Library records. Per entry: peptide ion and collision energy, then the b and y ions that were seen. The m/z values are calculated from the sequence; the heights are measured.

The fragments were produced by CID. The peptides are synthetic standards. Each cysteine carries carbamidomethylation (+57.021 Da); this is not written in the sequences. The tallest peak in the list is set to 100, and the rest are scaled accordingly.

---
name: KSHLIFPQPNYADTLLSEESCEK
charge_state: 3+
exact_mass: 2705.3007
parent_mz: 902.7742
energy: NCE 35
Mz: [290.184,391.155,436.186,466.277,476.274,523.218,524.801,547.755,579.361,581.822,598.279,652.261,655.793,663.354,691.311,698.872,726.430,756.386,772.843,781.303,806.910,823.482,829.864,863.452,868.335,878.391,919.994,942.420,951.541,963.510,981.419,990.946,1028.031,1048.594,1064.481,1092.552,1094.503,1121.023,1136.068,1162.637,1177.565,1195.551,1216.084,1246.094,1280.605,1289.610,1310.578,1325.700,1381.615,1396.737,1544.678,1658.721,1755.774]
intensity: [1,1,8,3,3,13,4,1,20,6,1,15,3,11,4,9,15,17,6,21,16,4,6,100,70,41,85,5,23,39,60,11,15,1,39,26,11,4,8,13,3,9,10,1,12,3,9,2,7,3,3,1,1]
ion: ["b_5(2+)","y_6(2+)","y_3","b_4","b_8(2+)","y_4","b_9(2+)","y_9(2+)","b_5","b_10(2+)","y_10(2+)","y_5","y_11(2+)","b_11(2+)","y_12(2+)","b_12(2+)","b_6","b_13(2+)","y_13(2+)","y_6","b_14(2+)","b_7","y_14(2+)","b_15(2+)","y_7","y_15(2+)","b_16(2+)","y_16(2+)","b_8","b_17(2+)","y_8","y_17(2+)","b_18(2+)","b_9","y_18(2+)","b_19(2+)","y_9","y_19(2+)","b_20(2+)","b_10","y_20(2+)","y_10","b_21(2+)","y_21(2+)","b_22(2+)","y_22(2+)","y_11","b_11","y_12","b_12","y_13","y_14","y_15"]

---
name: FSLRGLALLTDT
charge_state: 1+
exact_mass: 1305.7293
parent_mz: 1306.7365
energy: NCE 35
Mz: [504.293,858.520,971.604,1072.636,1187.678]
intensity: [2,1,2,3,100]
ion: ["b_4","b_8","b_9","y_10","b_11"]

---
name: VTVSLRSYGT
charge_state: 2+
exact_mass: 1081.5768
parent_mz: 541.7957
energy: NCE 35
Mz: [177.087,201.123,300.192,328.708,387.224,427.182,441.738,453.756,482.267,492.261,500.308,583.283,656.409,696.367,743.441,783.400,882.468,906.504,963.526,983.516]
intensity: [10,30,3,23,13,10,63,7,27,13,13,47,23,33,17,93,100,60,20,10]
ion: ["y_2","b_2","b_3","b_6(2+)","b_4","y_4","y_8(2+)","b_8(2+)","b_9(2+)","y_9(2+)","b_5","y_5","b_6","y_6","b_7","y_7","y_8","b_8","b_9","y_9"]

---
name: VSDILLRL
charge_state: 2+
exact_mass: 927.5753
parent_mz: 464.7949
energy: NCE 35
Mz: [132.102,187.108,288.203,302.135,371.745,399.248,401.287,415.219,514.371,528.303,627.455,641.387,742.482,797.488,829.514]
intensity: [2,19,30,19,7,100,65,39,78,36,16,18,58,41,12]
ion: ["y_1","b_2","y_2","b_3","y_6(2+)","b_7(2+)","y_3","b_4","y_4","b_5","y_5","b_6","y_6","b_7","y_7"]

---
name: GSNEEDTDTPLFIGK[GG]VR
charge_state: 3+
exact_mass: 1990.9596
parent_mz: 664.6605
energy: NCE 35
Mz: [259.104,274.187,287.177,343.719,388.146,417.253,516.325,517.189,522.322,572.846,573.347,630.359,632.216,680.883,686.431,733.263,802.918,833.499,848.290,859.897,867.439,909.431,924.460,946.583,949.338,1043.636,1046.391,1144.684,1159.475,1306.543]
intensity: [2,3,2,9,8,13,8,12,36,13,76,13,17,15,25,6,100,18,3,4,33,3,11,2,8,6,2,1,10,6]
ion: ["b_3","y_2","y_4(2+)","y_5(2+)","b_4","y_6(2+)","y_3","b_5","y_8(2+)","y_9(2+)","y_4","y_10(2+)","b_6","y_11(2+)","y_5","b_7","y_13(2+)","y_6","b_8","b_15(2+)","y_14(2+)","b_16(2+)","y_15(2+)","y_7","b_9","y_8","b_10","y_9","b_11","b_12"]

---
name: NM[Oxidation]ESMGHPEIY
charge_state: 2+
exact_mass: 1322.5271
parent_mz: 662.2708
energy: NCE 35
Mz: [262.086,295.165,358.174,391.128,467.210,478.160,515.192,521.261,531.732,571.734,605.249,609.201,715.341,803.281,846.381,933.413,1029.376,1062.456,1142.460]
intensity: [6,2,1,4,12,2,9,14,2,100,6,2,10,12,5,10,8,14,7]
ion: ["b_2","y_2","y_6(2+)","b_3","y_8(2+)","b_4","b_9(2+)","y_4","y_9(2+)","b_10(2+)","y_10(2+)","b_5","y_6","b_7","y_7","y_8","b_9","y_9","b_10"]

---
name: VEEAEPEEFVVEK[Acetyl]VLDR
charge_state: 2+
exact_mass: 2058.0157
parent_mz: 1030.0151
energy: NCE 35
Mz: [358.161,403.230,429.198,500.295,502.298,558.241,655.293,672.404,751.398,784.336,801.446,815.920,851.438,885.446,900.515,913.379,915.960,942.959,980.481,999.583,1060.447,1146.652,1159.515,1258.584,1275.694,1387.626,1404.737,1501.790,1557.732,1630.832,1656.800,1701.869,1769.884,1884.911]
intensity: [3,8,5,1,8,18,2,10,13,5,19,3,3,3,19,8,8,3,2,19,6,15,10,11,5,5,2,100,4,6,4,3,3,2]
ion: ["b_3","y_3","b_4","y_8(2+)","y_4","b_5","b_6","y_5","y_12(2+)","b_7","y_6","y_13(2+)","y_14(2+)","b_15(2+)","y_7","b_8","y_15(2+)","b_16(2+)","y_16(2+)","y_8","b_9","y_9","b_10","b_11","y_10","b_12","y_11","y_12","b_13","y_13","b_14","y_14","b_15","b_16"]

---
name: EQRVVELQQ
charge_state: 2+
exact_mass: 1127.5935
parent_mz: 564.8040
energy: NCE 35
Mz: [257.143,258.108,275.135,306.677,371.198,388.219,414.210,427.740,436.253,491.769,500.283,513.278,517.262,612.346,616.330,715.398,741.389,854.473,871.500,982.532,999.558]
intensity: [26,31,29,7,21,45,17,17,29,62,79,55,81,88,26,57,74,64,17,100,10]
ion: ["b_4(2+)","b_2","y_2","b_5(2+)","b_6(2+)","y_3","b_3","b_7(2+)","y_7(2+)","b_8(2+)","y_8(2+)","b_4","y_4","b_5","y_5","y_6","b_6","b_7","y_7","b_8","y_8"]

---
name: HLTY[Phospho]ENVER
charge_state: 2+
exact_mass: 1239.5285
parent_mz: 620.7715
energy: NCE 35
Mz: [251.150,304.162,352.198,403.230,517.273,552.242,595.228,646.315,724.270,838.313,889.345,937.382,990.393,1066.424,1103.477]
intensity: [38,4,3,2,7,12,1,3,4,2,16,4,100,7,19]
ion: ["b_2","y_2","b_3","y_3","y_4","y_8(2+)","b_4","y_5","b_5","b_6","y_6","b_7","y_7","b_8","y_8"]

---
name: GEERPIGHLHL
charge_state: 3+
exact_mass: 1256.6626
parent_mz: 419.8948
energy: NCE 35
Mz: [132.102,187.071,260.156,269.161,285.138,288.666,316.114,341.680,370.190,382.245,393.735,438.720,472.215,495.262,519.304,536.307,563.791,576.325,600.828,682.352,689.409,739.373,786.462,989.516]
intensity: [4,18,8,7,5,5,1,9,5,9,5,5,30,5,5,100,48,14,2,3,1,4,3,2]
ion: ["y_1","b_2","y_4(2+)","y_2","b_5(2+)","y_5(2+)","b_3","b_6(2+)","b_7(2+)","y_3","y_7(2+)","b_8(2+)","b_4","b_9(2+)","y_4","y_9(2+)","b_10(2+)","y_5","y_10(2+)","b_6","y_6","b_7","y_7","b_9"]

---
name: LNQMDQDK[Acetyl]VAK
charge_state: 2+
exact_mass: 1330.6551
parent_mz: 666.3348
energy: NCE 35
Mz: [218.150,228.134,317.218,356.193,423.222,487.324,488.742,508.229,552.771,557.763,593.282,602.351,609.793,730.409,845.436,976.477,1015.451,1104.535,1114.520,1185.557,1218.578]
intensity: [18,11,19,21,3,34,17,2,76,6,7,100,27,35,87,63,13,32,32,37,1]
ion: ["y_2","b_2","y_3","b_3","y_7(2+)","y_4","y_8(2+)","b_8(2+)","y_9(2+)","b_9(2+)","b_10(2+)","y_5","y_10(2+)","y_6","y_7","y_8","b_8","y_9","b_9","b_10","y_10"]

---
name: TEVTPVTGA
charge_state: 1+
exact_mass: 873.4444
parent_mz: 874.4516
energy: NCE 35
Mz: [248.124,330.166,431.214,444.245,528.266,545.293,627.335,644.361,728.383,785.404]
intensity: [1,1,7,100,6,26,38,9,41,29]
ion: ["y_3","b_3","b_4","y_5","b_5","y_6","b_6","y_7","b_7","b_8"]

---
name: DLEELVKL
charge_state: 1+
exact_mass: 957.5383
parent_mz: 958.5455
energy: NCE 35
Mz: [358.161,359.265,472.349,487.203,600.288,601.392,699.356,730.435,827.451,843.519]
intensity: [12,6,6,45,100,15,75,5,9,21]
ion: ["b_3","y_3","y_4","b_4","b_5","y_5","b_6","y_6","b_7","y_7"]